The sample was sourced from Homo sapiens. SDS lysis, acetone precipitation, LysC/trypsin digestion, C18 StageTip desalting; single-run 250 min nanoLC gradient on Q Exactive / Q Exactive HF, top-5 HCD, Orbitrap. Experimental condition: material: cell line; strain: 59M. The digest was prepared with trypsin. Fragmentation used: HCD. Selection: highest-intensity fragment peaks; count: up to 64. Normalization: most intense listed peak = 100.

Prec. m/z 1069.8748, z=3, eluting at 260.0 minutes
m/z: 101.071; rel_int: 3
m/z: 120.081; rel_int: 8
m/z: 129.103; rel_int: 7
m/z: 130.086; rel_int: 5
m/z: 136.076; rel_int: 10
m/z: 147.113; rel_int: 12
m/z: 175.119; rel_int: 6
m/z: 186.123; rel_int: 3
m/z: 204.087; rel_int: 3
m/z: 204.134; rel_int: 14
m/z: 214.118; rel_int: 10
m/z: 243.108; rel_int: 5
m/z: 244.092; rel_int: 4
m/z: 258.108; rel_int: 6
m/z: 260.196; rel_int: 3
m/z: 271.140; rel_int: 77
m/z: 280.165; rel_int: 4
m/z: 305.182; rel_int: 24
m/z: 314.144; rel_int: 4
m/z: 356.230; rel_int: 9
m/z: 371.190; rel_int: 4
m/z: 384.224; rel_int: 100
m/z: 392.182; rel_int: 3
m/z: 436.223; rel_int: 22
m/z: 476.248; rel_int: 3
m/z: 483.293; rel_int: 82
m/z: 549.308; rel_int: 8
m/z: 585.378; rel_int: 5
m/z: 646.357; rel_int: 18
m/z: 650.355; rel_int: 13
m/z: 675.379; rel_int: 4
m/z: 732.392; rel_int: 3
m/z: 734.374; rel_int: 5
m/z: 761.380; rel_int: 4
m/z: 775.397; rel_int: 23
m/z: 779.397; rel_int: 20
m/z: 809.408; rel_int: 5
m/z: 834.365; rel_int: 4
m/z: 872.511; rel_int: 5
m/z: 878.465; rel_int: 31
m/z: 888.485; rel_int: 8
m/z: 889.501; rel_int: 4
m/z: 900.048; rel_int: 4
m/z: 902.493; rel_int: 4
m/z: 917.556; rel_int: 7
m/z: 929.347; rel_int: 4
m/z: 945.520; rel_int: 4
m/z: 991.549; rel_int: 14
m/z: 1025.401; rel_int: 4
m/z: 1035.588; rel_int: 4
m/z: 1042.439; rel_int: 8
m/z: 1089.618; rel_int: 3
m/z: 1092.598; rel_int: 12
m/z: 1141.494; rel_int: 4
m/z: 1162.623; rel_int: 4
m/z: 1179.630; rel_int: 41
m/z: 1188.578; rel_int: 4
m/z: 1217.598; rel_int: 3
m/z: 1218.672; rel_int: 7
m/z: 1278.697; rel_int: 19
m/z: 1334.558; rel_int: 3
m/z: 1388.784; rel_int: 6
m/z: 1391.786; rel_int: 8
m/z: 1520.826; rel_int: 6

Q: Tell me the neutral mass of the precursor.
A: Multiplying (m/z − 1.00728) by 3 gives a neutral mass of 3206.603 Da.

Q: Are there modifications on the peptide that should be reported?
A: Yes, modified as follows: carbamylation on the N-terminus.

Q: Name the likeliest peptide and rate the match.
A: [Carbamyl]-GLGLVYELGNEQDQQELVSTLVETLMTGK
Assignment confidence: very high, 99%

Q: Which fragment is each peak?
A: 101.07 = immonium Q; 129.10 = y1-H2O; 130.09 = y1-NH3; 136.08 = immonium Y; 147.11 = y1; 186.12 = a2; 204.13 = y2; 214.12 = b2; 244.09 = int. NE; 258.11 = int. EQ; 271.14 = b3; 305.18 = y3; 356.23 = a4; 371.19 = int. QEL; 384.22 = b4; 392.18 = int. VYE; 436.22 = y4; 483.29 = b5; 549.31 = y5; 646.36 = b6; 650.36 = y6; 761.38 = y7-H2O; 775.40 = b7; 779.40 = y7; 878.47 = y8; 888.49 = b8; 991.55 = y9; 1092.60 = y10; 1179.63 = y11; 1278.70 = y12; 1391.79 = y13; 1520.83 = y14